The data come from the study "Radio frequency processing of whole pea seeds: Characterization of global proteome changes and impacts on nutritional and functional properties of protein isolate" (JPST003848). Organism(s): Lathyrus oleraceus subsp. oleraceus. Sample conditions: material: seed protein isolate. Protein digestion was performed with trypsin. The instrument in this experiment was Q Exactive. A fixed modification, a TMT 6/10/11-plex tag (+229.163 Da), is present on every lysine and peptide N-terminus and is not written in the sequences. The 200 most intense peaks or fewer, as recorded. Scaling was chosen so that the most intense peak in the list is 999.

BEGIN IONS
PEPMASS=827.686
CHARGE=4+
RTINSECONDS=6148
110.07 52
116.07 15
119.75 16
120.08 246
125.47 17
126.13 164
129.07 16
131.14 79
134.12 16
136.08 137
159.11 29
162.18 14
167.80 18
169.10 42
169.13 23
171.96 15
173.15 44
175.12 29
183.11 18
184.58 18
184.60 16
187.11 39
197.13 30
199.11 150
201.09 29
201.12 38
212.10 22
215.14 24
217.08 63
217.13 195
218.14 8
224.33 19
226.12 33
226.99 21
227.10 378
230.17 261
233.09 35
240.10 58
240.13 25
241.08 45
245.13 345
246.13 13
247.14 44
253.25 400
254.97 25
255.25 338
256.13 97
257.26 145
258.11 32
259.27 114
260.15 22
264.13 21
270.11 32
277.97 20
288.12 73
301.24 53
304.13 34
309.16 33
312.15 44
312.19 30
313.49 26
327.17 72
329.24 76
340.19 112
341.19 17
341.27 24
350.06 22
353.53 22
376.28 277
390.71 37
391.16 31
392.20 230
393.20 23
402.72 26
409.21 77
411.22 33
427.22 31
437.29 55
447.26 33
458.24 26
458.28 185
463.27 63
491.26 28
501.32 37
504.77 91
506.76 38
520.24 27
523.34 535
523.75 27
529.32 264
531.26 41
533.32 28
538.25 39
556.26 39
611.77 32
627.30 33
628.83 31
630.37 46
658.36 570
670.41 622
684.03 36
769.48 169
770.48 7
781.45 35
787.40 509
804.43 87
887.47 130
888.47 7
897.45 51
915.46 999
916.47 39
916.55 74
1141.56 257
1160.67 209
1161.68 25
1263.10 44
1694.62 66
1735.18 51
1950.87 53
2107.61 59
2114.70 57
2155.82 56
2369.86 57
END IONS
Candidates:
  VEAEEQPEISEAYSVSAVPFFVFFK [secure]
Calculated monoisotopic mass: 3306.7106 Da | Explained intensity: 71% | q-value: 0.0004 | Taxon: Pisum sativum | Residues whose order the peaks leave open: P7-E8, I9-V18, P19-F20
Peak labels: 120.08 -> Imm-F; 126.13 -> tag reporter; 131.14 -> tag reporter; 136.08 -> Imm-Y; 159.11 -> int. SV-CO; 169.10 -> int. SV-H2O; 169.13 -> int. VP-CO; 183.11 -> int. IS-H2O; 187.11 -> int. SV; 197.13 -> int. VP; 199.11 -> int. PE-CO; 201.09 -> int. EA; 201.12 -> int. IS; 217.08 -> int. SE; 217.13 -> int. PF-CO; 218.14 -> int. PF-CO isotope; 226.12 -> int. QP; 227.10 -> int. PE; 230.17 -> cleaved tag; 240.10 -> int. EQ-H2O; 245.13 -> int. PF; 246.13 -> int. PF isotope; 247.14 -> int. FV; 258.11 -> int. EQ; 270.11 -> int. SEA-H2O; 288.12 -> int. SEA; 301.24 -> a1; 329.24 -> b1; 340.19 -> int. PEI; 341.19 -> int. PEI isotope; 376.28 -> y1; 392.20 -> int. PFF; 393.20 -> int. PFF isotope; 427.22 -> int. PEIS; 458.28 -> b2; 491.26 -> int. VPFF; 501.32 -> a3; 523.34 -> y2; 529.32 -> b3; 556.26 -> int. PEISE; 627.30 -> int. PEISEA; 630.37 -> a4; 658.36 -> b4; 670.41 -> y3; 769.48 -> y4; 770.48 -> y4 isotope; 787.40 -> b5; 887.47 -> a6; 888.47 -> a6 isotope; 897.45 -> b6-H2O; 915.46 -> b6; 916.47 -> b6 isotope; 916.55 -> y5; 1141.56 -> b8; 1160.67 -> y7; 1161.68 -> y7 isotope